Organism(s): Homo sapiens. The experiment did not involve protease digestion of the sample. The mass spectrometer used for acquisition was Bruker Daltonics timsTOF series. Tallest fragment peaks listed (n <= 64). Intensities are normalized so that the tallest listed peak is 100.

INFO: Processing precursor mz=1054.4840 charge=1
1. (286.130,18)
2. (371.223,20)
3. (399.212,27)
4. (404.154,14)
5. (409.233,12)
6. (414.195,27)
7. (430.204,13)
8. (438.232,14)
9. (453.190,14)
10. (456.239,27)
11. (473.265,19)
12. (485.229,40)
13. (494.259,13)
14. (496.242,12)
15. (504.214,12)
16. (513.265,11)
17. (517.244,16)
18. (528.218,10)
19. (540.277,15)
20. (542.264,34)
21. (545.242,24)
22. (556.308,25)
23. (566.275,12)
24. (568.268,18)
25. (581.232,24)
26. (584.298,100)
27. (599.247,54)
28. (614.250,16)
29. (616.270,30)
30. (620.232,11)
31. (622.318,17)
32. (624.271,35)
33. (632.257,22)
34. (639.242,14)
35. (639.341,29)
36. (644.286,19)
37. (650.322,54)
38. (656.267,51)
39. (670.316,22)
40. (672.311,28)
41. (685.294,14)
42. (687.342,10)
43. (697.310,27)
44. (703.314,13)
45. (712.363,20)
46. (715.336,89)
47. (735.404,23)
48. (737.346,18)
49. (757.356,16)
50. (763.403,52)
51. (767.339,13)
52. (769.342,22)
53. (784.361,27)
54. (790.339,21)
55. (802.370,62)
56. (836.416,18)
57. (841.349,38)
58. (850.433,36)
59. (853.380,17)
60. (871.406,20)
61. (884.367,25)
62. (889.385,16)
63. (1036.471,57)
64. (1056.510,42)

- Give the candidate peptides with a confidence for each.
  {"AVDLGQMSSF": "99%"}

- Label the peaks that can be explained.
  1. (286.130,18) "b3"
2. (371.223,20) "a4"
3. (399.212,27) "b4"
4. (404.154,14) "internal-GQMS"
5. (409.233,12) "?"
6. (414.195,27) "internal-DLGQ"
7. (430.204,13) "internal-LGQM"
8. (438.232,14) "b5-18"
9. (453.190,14) "?"
10. (456.239,27) "b5"
11. (473.265,19) "?"
12. (485.229,40) "?"
13. (494.259,13) "?"
14. (496.242,12) "?"
15. (504.214,12) "?"
16. (513.265,11) "?"
17. (517.244,16) "?"
18. (528.218,10) "?"
19. (540.277,15) "?"
20. (542.264,34) "?"
21. (545.242,24) "?"
22. (556.308,25) "a6"
23. (566.275,12) "b6-18"
24. (568.268,18) "?"
25. (581.232,24) "y5-18"
26. (584.298,100) "b6"
27. (599.247,54) "y5"
28. (614.250,16) "?"
29. (616.270,30) "?"
30. (620.232,11) "?"
31. (622.318,17) "?"
32. (624.271,35) "?"
33. (632.257,22) "?"
34. (639.242,14) "y6-17"
35. (639.341,29) "?"
36. (644.286,19) "?"
37. (650.322,54) "?"
38. (656.267,51) "y6"
39. (670.316,22) "?"
40. (672.311,28) "?"
41. (685.294,14) "?"
42. (687.342,10) "a7"
43. (697.310,27) "b7-18"
44. (703.314,13) "?"
45. (712.363,20) "?"
46. (715.336,89) "b7"
47. (735.404,23) "?"
48. (737.346,18) "?"
49. (757.356,16) "?"
50. (763.403,52) "?"
51. (767.339,13) "?"
52. (769.342,22) "y7"
53. (784.361,27) "b8-18"
54. (790.339,21) "?"
55. (802.370,62) "b8"
56. (836.416,18) "?"
57. (841.349,38) "?"
58. (850.433,36) "?"
59. (853.380,17) "?"
60. (871.406,20) "b9-18"
61. (884.367,25) "y8"
62. (889.385,16) "b9"
63. (1036.471,57) "p-18"
64. (1056.510,42) "?"
Likely also present: NVEGIHLSW (1+, m/z 1054.53): 513.265 -> b5 | 542.264 -> y4 | 650.322 -> b6 | 712.363 -> y6 | 763.403 -> b7 | 850.433 -> b8